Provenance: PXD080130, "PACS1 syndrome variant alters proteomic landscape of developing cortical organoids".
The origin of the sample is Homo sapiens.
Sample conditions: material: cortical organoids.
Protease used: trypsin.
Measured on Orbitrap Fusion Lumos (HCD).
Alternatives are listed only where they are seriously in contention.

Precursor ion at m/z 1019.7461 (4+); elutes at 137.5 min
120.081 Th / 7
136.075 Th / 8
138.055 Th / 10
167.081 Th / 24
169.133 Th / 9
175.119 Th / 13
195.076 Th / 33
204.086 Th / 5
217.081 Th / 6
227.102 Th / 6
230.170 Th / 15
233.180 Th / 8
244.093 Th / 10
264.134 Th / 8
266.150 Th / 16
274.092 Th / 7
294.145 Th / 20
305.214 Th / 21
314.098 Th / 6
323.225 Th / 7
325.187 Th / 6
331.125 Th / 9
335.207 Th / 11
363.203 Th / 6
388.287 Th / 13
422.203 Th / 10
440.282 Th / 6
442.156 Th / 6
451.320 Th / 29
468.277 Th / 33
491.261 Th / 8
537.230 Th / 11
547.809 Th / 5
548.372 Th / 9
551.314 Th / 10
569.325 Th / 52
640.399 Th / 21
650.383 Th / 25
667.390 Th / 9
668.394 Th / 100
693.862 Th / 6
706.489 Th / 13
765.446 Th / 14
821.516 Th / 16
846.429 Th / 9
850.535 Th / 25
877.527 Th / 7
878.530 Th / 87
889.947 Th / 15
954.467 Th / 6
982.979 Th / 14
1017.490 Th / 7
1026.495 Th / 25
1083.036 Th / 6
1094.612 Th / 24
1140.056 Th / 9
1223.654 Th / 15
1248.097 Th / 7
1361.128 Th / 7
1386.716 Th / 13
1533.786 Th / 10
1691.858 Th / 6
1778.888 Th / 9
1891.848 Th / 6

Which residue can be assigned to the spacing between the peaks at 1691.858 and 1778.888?
Taking the difference yields 87.030, in agreement with serine (S), residue mass 87.032.

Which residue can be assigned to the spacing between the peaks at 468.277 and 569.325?
The interval measures 101.048 and matches threonine (T), residue mass 101.048.

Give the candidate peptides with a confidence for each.
[TMTpro]-YTVPLPS[Phospho]PVQDSENLSGESGTFYEGTDDK[TMTpro]VR - 95%

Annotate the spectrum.
120.081 [immonium F], 136.075 [immonium Y], 175.119 [y1], 217.081 [SE internal], 244.093 [QD internal], 305.214 [whole tag], 325.187 [PVQ internal], 331.125 [QDS internal], 440.282 [a1], 468.277 [b1], 547.809 [y7^2+], 551.314 [b2-18], 569.325 [b2], 640.399 [a3], 650.383 [b3-18], 668.394 [b3], 693.862 [y9^2+], 706.489 [y3], 765.446 [b4], 821.516 [y4], 846.429 [y12^2+], 850.535 [a5], 878.530 [b5], 889.947 [y13^2+], 954.467 [y14^2+], 982.979 [y15^2+], 1017.490 [y16-18^2+], 1026.495 [y16^2+], 1083.036 [y17^2+], 1094.612 [y7], 1140.056 [y18^2+], 1223.654 [y8], 1248.097 [y20^2+], 1361.128 [y22-17^2+], 1386.716 [y9], 1533.786 [y10], 1691.858 [y12], 1778.888 [y13]

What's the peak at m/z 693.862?
Peak at m/z 693.862, assigned y9^2+: the last 9 residues (YEGTDDKVR), charge 2+.

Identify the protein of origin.
Microtubule-associated protein 2 (MAP2, P11137), residues 875 to 905.

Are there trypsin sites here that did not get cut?
1 in total, after K29.

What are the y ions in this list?
y1, y3, y4, y7, y8, y9, y10, y12, y13, y14, y15, y16, y17, y18 and y20.